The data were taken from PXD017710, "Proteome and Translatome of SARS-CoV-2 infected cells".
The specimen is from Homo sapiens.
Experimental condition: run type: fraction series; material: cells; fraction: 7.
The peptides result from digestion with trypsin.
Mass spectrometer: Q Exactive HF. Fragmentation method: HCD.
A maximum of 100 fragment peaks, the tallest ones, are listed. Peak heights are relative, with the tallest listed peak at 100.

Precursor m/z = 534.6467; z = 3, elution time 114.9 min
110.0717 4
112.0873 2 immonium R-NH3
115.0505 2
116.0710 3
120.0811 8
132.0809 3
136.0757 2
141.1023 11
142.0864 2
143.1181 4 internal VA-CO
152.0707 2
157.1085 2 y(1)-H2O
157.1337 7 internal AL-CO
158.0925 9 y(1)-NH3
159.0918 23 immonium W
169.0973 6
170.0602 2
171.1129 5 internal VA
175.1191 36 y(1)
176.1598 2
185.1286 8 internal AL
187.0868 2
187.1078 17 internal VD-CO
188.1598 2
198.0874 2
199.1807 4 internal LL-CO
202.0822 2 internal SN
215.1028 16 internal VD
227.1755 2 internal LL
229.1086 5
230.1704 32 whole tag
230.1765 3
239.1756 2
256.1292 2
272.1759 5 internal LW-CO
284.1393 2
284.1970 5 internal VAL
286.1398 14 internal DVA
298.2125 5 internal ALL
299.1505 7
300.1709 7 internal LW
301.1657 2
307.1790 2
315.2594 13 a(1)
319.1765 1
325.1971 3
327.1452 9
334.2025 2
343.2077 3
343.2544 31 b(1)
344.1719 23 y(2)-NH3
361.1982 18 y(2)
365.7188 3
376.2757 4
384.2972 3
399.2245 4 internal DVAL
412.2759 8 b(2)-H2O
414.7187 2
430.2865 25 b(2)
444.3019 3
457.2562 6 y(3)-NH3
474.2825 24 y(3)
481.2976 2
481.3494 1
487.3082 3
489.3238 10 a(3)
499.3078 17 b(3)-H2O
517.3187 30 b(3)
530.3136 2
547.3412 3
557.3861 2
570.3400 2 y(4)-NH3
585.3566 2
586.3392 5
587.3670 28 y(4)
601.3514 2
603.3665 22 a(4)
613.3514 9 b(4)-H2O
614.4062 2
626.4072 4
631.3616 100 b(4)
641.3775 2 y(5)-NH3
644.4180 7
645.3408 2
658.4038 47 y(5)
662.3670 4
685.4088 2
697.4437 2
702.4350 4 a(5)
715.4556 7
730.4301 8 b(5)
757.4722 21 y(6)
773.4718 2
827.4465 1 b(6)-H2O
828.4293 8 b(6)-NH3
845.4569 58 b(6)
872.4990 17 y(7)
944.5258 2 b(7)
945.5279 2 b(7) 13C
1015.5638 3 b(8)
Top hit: [TMT6plex]-ISSNVDVALLWR (very strong, 99%)
Chemical formula: C70[13C]4H121N18[15N]O20
Monoisotopic mass: 1600.9140 Da
Precursor error: +2.7 ppm
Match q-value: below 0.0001
Protein match: Microsomal triglyceride transfer protein large subunit (MTTP, P55157)
Species: Homo sapiens
Neutral mass: 1600.918 Da